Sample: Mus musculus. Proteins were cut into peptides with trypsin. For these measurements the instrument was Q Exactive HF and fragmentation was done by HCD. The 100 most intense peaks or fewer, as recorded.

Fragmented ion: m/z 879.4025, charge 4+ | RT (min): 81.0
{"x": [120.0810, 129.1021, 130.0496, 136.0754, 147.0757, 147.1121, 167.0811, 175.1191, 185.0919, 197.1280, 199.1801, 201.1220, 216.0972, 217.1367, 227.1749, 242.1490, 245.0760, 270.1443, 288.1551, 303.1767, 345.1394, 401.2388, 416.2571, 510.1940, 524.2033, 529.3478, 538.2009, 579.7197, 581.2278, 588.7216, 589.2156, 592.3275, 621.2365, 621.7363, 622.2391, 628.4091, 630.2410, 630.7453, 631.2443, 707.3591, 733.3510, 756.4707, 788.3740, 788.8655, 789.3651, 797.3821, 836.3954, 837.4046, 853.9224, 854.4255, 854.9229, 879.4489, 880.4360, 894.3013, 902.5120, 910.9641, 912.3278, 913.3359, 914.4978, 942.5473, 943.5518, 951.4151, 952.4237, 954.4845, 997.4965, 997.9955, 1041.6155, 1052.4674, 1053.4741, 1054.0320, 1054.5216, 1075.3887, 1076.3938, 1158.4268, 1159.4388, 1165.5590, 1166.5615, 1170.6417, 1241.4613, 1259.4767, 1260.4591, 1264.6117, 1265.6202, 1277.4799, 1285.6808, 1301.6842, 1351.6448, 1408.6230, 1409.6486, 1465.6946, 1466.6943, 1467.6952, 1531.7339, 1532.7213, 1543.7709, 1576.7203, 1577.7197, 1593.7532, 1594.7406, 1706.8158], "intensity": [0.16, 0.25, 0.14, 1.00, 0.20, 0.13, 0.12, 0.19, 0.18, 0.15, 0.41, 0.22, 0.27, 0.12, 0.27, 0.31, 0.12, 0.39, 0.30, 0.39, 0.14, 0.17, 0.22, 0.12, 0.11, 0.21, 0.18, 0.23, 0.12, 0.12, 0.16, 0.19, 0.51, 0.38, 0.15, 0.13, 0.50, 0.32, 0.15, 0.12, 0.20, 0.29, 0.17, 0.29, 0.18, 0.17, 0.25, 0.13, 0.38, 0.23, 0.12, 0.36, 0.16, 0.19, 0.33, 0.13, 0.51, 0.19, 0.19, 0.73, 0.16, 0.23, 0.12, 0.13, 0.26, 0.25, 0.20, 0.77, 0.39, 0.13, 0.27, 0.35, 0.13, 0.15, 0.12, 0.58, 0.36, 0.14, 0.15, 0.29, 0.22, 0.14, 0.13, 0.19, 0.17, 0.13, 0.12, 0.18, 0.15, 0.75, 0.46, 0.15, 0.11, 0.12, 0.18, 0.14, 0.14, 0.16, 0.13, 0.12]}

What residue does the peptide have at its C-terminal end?
It is lysine (K).

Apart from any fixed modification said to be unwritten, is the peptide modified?
No, none to report.

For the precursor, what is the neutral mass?
In daltons, 3513.581, from (m/z − 1.00728) × 4.

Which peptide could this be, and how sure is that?
EQDHASDEYTTMLSSILQGGSVITDEDETSKK (99%)

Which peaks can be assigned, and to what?
- 136.0754: imm Y
- 1052.4674: y9
- 1465.6946: y14
- 1165.5590: y10
- 912.3278: b8
- 630.2410: b11-H2O^2
- 1466.6943: y14 13C
- 199.1801: IL-CO internal
- 1053.4741: y9 13C
- 853.9224: y16^2
- 1166.5615: y10 13C
- 1075.3887: b9
- 630.7453: b11-H2O^2 13C
- 242.1490: LQ internal
- 288.1551: y5-NH3^2
- 788.8655: y15-NH3^2
- 1259.4767: b11-H2O
- 227.1749: IL internal
- 997.4965: y19^2
- 997.9955: y19^2 13C
- 836.3954: y7
- 129.1021: y1-H2O
- 579.7197: b10-H2O^2
- 854.4255: y16^2 13C
- 951.4151: y8
- 201.1220: LS internal
- 1260.4591: b11-NH3
- 733.3510: y14^2
- 592.3275: y5
- 1277.4799: b11
- 913.3359: b8 13C
- 789.3651: y15-NH3^2 13C
- 538.2009: b9^2
- 797.3821: y15^2
- 401.2388: LSSI internal
- 788.3740: y15-H2O^2
- 1593.7532: y15
- 1158.4268: b10-H2O
- 1467.6952: y14 13C2
- 631.2443: b11-H2O^2 13C2
- 1576.7203: y15-NH3
- 1264.6117: y11
- 345.1394: a3
- 1577.7197: y15-NH3 13C
- 147.1121: y1
- 1265.6202: y11 13C
- 837.4046: y7 13C
- 1076.3938: b9 13C
- 1054.0320: y20^2
- 854.9229: y16^2 13C2
- 952.4237: y8 13C
- 245.0760: DE internal
- 510.1940: b4
- 588.7216: b10^2
- 1351.6448: y12
- 1159.4388: b10-H2O 13C
- 581.2278: b5
- 707.3591: y6
- 1706.8158: y16

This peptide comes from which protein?
DNA polymerase epsilon catalytic subunit A (Pole, Q9WVF7), residues 179 to 210.

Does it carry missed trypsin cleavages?
The enzyme failed to cut after K31, giving a count of 1.

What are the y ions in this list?
y1, y5, y6, y7, y8, y9, y10, y11, y12, y14, y15, y16, y19 and y20.